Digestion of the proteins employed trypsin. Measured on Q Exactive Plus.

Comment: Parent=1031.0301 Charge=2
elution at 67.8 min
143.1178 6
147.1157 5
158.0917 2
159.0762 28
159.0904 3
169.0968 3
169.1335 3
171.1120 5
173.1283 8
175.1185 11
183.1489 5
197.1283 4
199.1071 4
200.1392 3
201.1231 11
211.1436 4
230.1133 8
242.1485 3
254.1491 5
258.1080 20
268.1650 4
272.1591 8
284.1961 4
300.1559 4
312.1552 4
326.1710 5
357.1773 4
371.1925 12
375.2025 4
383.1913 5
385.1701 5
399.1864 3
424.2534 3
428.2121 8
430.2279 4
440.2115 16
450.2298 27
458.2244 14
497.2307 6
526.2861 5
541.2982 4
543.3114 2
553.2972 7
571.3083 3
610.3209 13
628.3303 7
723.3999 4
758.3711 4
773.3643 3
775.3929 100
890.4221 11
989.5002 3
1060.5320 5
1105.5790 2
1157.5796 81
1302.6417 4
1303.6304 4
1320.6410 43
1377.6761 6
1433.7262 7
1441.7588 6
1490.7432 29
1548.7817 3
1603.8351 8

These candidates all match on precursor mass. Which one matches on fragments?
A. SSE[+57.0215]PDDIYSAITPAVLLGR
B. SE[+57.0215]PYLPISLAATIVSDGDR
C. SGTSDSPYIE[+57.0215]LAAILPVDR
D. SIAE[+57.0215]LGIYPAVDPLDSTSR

Candidate D, SIAE[+57.0215]LGIYPAVDPLDSTSR.

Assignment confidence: 90%
Labelled peaks: y7 = 775.3929, y11 = 1157.5796, y12 = 1320.6410, y14 = 1490.7432, y4 = 450.2298, internal AE[+57.0215] = 258.1080, b4-H2O = 440.2115, b4 = 458.2244, b6-H2O = 610.3209, internal IAE[+57.0215] = 371.1925, b2 = 201.1231, y1 = 175.1185, y8 = 890.4221, internal AE[+57.0215]LG = 428.2121, y15 = 1603.8351, b3 = 272.1591, a2 = 173.1283, internal AE[+57.0215]-CO = 230.1133, b5-H2O = 553.2972, b6 = 628.3303, y13 = 1433.7262, internal LG-CO = 143.1178, y10 = 1060.5320, internal PL-CO = 183.1489, internal PAVD = 383.1913, internal LG = 171.1120, internal DPL = 326.1710, b3-H2O = 254.1491, internal VDP = 312.1552, y12-H2O = 1302.6417, internal E[+57.0215]L = 300.1559, internal E[+57.0215]LG = 357.1773, internal PL = 211.1436, b7-H2O = 723.3999, y7-NH3 = 758.3711, internal LGI = 284.1961, a4 = 430.2279, internal PAV = 268.1650, internal PA = 169.0968, b5 = 571.3083, y1-NH3 = 158.0917, a5 = 543.3114